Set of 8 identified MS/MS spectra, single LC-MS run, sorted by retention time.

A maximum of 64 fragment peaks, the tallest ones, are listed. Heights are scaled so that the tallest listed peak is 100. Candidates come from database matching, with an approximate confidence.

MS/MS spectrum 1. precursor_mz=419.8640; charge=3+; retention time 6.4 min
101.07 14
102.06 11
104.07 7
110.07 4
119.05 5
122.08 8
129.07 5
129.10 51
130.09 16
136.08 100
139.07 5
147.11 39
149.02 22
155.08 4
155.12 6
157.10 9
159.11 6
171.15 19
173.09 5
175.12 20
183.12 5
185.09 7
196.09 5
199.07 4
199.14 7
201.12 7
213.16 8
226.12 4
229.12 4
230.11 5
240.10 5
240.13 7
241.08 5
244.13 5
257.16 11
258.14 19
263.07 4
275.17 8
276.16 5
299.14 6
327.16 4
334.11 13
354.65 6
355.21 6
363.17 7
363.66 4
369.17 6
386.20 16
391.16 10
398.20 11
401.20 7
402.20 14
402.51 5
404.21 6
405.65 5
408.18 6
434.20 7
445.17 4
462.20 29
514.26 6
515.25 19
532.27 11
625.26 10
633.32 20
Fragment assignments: y1 +K 147.11, y2 +Q 275.17, y3 +E 404.21, y4 +Q 532.27, y5 +T 633.32, b2 +KD 244.13, b3 +M[Oxidation] 391.16, b3^2 196.09, b4 +A 462.20, b5 +Y 625.26, b6^2 +T 363.66, y1-18 129.10, y1-17 130.09, y2-18 257.16, y2-17 258.14, y3-18 386.20, y4-18 514.26, y4-17 515.25, b2-18 226.12, b3-64 327.16, b4-64 398.20, b4-17 445.17, b6-18^2 354.65, a3 363.17, a4 434.20, internal TQ 230.11, internal DM[Oxidation] 263.07, internal DM[Oxidation]A 334.11, Imm-Q 101.07, Imm-E 102.06, Imm-Y 136.08
Peptide: KDM[Oxidation]AYTQEQK, secure
Modified residues: oxidation on M3
Theoretical neutral mass: 1256.5707 Da
Bonds covered: 8 of 9
Organism: Marchantia polymorpha

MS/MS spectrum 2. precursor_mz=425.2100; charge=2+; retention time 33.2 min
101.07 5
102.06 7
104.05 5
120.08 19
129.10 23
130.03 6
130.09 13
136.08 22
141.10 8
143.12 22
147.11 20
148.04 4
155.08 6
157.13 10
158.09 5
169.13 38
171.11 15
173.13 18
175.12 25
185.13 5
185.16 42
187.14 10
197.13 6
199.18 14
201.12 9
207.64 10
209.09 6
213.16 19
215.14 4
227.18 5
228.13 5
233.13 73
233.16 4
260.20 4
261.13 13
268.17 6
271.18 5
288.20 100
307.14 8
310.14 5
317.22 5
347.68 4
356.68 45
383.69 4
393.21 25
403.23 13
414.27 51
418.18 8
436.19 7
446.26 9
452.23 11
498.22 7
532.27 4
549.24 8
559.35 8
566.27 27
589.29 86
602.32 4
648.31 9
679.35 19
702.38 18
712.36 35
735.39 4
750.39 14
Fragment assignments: y1 +R 175.12, y2 +L 288.20, y3 +D 403.23, y4 +E 532.27, y5 +G 589.29, y6 +L 702.38, b2 +M[Oxidation]L 261.13, y1-17 158.09, y2-17 271.18, b2-64 197.13, b5-64 498.22, a2 233.13, precursor-64^2 393.21, Imm-E 102.06, Imm-M 104.05
Peptide: M[Oxidation]LGEDLR, secure
Modified residues: oxidation on M1
Theoretical neutral mass: 848.4062 Da
Bonds covered: 6 of 6

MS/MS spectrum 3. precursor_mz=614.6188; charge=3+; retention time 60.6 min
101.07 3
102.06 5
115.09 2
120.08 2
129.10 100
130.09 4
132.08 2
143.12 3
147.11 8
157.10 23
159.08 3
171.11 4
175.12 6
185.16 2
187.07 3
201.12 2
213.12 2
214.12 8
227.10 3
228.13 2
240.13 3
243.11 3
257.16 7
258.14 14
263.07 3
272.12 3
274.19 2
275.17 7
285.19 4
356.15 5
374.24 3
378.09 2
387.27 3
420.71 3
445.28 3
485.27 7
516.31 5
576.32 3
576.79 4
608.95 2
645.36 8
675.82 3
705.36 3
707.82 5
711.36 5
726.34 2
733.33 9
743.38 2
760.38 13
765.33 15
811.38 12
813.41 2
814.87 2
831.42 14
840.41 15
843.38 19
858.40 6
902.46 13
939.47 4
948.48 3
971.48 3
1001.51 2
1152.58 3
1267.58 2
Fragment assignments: y1 +K 147.11, y2 +Q 275.17, y3 +V 374.24, y4 +A 445.28, y5 +M 576.32, y6 +E 705.36, y8 +DK 948.48, y10 +GF 1152.58, y10^2 576.79, y11 +D 1267.58, y12^2 +M[Oxidation] 707.82, y13^2 +D 765.33, y14^2 +V 814.87, y15^2 +G 843.38, b2 +GV 157.10, b3 +G 214.12, y1-17 130.09, y2-18 257.16, y2-17 258.14, y12-64^2 675.82, y13-64^2 733.33, y15-64^2 811.38, a2 129.10, precursor-17^3 608.95, internal AV-28 143.12, internal AV 171.11, internal VQ 228.13, internal DM[Oxidation] 263.07, internal GVD 272.12, internal DM[Oxidation]D 378.09, Imm-Q 101.07, Imm-E 102.06, Imm-F 120.08
Peptide: GVGVDM[Oxidation]DGFDKEMAVQK, secure
Modified residues: oxidation on M6
Theoretical neutral mass: 1840.8335 Da
Bonds covered: 13 of 16

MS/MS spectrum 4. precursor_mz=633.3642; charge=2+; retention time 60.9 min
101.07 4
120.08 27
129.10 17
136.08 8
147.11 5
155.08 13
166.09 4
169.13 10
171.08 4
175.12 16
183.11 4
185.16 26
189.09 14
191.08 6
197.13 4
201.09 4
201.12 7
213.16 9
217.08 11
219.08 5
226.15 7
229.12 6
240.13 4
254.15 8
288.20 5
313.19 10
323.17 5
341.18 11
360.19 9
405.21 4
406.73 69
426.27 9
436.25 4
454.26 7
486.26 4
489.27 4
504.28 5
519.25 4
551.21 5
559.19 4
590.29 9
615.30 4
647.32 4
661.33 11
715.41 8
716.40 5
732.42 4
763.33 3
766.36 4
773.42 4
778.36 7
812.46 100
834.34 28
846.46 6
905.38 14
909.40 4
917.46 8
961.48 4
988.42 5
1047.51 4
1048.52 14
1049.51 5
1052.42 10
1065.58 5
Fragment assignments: y1 +R 175.12, y6 715.41, y7 +P 812.46, y7^2 406.73, b2 +LS 201.12, b5 +GPV 454.26, b2-18 183.11, b3-18 240.13, b5-18 436.25, a5 426.27, internal GPV 254.15, internal SGPV 341.18, Imm-Q 101.07
Peptide: LSGPVPPTQLTR, probable
Modified residues: none
Theoretical neutral mass: 1264.7139 Da
Bonds covered: 4 of 11

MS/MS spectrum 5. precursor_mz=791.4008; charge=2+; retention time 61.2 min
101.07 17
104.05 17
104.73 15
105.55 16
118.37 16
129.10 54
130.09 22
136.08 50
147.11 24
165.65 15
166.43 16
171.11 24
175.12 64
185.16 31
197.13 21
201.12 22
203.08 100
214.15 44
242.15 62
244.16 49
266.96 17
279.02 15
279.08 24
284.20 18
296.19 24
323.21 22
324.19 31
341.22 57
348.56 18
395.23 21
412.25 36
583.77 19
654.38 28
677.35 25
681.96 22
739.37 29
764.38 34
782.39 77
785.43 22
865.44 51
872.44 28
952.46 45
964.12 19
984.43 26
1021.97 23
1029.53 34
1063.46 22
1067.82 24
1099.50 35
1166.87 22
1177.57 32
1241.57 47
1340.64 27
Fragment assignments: y1 +R 175.12, y5 677.35, y6 +S 764.38, y7 +T 865.44, y8 +S 952.46, y9 +M[Oxidation] 1099.50, y11 +AA 1241.57, y12 +V 1340.64, b2 +QL 242.15, b3 +V 341.22, b4 +A 412.25, y11-64 1177.57, b3-18 323.21, b3-17 324.19, b4-17 395.23, a1 101.07, a2 214.15, precursor-18^2 782.39, internal VA 171.11, internal LVA 284.20, Imm-M 104.05, Imm-Y 136.08
Peptide: QLVAAM[Oxidation]STSPEYLR, secure
Modified residues: oxidation on M6
Theoretical neutral mass: 1580.7868 Da
Bonds covered: 9 of 13

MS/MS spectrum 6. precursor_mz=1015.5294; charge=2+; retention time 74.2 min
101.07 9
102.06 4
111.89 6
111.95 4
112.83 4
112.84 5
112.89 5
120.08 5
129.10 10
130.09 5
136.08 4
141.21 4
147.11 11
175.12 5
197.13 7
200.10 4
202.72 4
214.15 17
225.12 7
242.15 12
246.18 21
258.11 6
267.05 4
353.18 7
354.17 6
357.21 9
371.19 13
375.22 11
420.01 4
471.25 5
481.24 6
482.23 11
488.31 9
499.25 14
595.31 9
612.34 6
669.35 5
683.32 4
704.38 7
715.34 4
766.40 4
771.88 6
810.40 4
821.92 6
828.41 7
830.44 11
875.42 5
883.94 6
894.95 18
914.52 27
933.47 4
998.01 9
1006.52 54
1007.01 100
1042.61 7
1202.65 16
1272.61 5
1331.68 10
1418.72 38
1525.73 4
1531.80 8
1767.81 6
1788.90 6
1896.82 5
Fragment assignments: y1 +K 147.11, y2 +V 246.18, y3 +E 375.22, y4 +I 488.31, y6 +SE 704.38, y8 +PL 914.52, y9 +K 1042.61, y10 +C[Carbamidomethyl] 1202.65, y11 +E 1331.68, y12 +S 1418.72, y13 +L 1531.80, y13^2 766.40, y14^2 +Q 830.44, y15 +E 1788.90, y15^2 894.95, b2 +QI 242.15, b3 +E 371.19, b4 +Q 499.25, b5 +L 612.34, b7 +SE 828.41, b13^2 771.88, y1-18 129.10, y1-17 130.09, y3-18 357.21, y14-17^2 821.92, b2-17 225.12, b3-18 353.18, b3-17 354.17, b4-18 481.24, b4-17 482.23, b5-17 595.31, b7-18 810.40, b13-17 1525.73, b15-18^2 883.94, b16-18^2 933.47, a1 101.07, a2 214.15, precursor-18^2 1006.52, precursor-17^2 1007.01, internal EQ 258.11, internal PLSEIE 669.35, Imm-E 102.06
Peptide: QIEQLSEC[Carbamidomethyl]KPLSEIEVK, secure
Modified residues: carbamidomethylation on C8
Theoretical neutral mass: 2029.0402 Da
Bonds covered: 13 of 16
Organism: Marchantia polymorpha

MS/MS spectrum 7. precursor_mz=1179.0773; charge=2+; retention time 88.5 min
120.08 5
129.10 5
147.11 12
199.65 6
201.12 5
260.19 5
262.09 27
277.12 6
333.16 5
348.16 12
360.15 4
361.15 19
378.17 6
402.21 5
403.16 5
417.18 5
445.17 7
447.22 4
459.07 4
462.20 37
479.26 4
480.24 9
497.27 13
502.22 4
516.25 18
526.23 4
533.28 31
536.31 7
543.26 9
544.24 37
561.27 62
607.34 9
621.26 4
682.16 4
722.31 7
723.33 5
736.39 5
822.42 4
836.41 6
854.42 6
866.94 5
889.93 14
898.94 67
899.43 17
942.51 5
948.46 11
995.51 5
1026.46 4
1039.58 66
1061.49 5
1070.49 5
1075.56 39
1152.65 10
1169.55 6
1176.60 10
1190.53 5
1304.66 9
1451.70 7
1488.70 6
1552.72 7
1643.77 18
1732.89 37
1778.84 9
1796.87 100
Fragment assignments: y1 +K 147.11, y2 +I 260.19, y4 +EF 536.31, y5 +A 607.34, y6 +E 736.39, y9 +PEL 1075.56, y10 +T 1176.60, y11 +Q 1304.66, y12 +M[Oxidation] 1451.70, y15 +PFT 1796.87, y15^2 898.94, y16^2 +V 948.46, b2 +SL 201.12, b3 +M[Oxidation] 348.16, b4 +N 462.20, b5 +V 561.27, y1-18 129.10, y15-64 1732.89, y15-18 1778.84, y15-64^2 866.94, y15-18^2 889.93, y18-17^2 1070.49, b4-17 445.17, b5-64 497.27, b5-18 543.26, b5-17 544.24, a5 533.28, internal M[Oxidation]N 262.09, internal EF 277.12, internal M[Oxidation]NV 361.15, Imm-F 120.08
Peptide: SLM[Oxidation]NVPFTM[Oxidation]QTPELEAEFIK, secure
Modified residues: oxidation on M3 and oxidation on M9
Theoretical neutral mass: 2356.1331 Da
Bonds covered: 13 of 19

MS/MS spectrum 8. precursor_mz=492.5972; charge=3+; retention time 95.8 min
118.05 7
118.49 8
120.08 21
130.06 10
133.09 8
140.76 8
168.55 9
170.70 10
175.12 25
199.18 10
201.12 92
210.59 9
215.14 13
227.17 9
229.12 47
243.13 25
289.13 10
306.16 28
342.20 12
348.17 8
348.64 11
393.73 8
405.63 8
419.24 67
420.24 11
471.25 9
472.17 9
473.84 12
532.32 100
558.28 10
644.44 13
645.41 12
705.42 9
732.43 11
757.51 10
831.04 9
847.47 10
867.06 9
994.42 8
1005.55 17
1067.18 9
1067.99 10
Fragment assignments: y1 +R 175.12, y2 +M 306.16, y3 +L 419.24, y4 +L 532.32, y5 +I 645.41, y6 +S 732.43, y7 +D 847.47, y9 +SA 1005.55, b2 +DL 229.12, b3 +I 342.20, b4 +E 471.25, b5 +S 558.28, y2-17 289.13, a2 201.12, internal LI-28 199.18, internal IE-28 215.14, internal LI 227.17, internal IE 243.13
Peptide: DLIESADSILLMR, secure
Modified residues: none
Theoretical neutral mass: 1474.7701 Da
Bonds covered: 11 of 12

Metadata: Organism of origin: Marchantia polymorpha. Sample details: run type: fraction series; material: thallus with rhizoids; pooled conditions: Tak-1, Tak-2, Mpfer-1, Mpmri-1; extract: strong cation exchange fractionation; fraction: SCX fraction 6. The proteins were cleaved with trypsin. Tandem mass spectra were obtained on Q Exactive Plus by means of HCD fragmentation.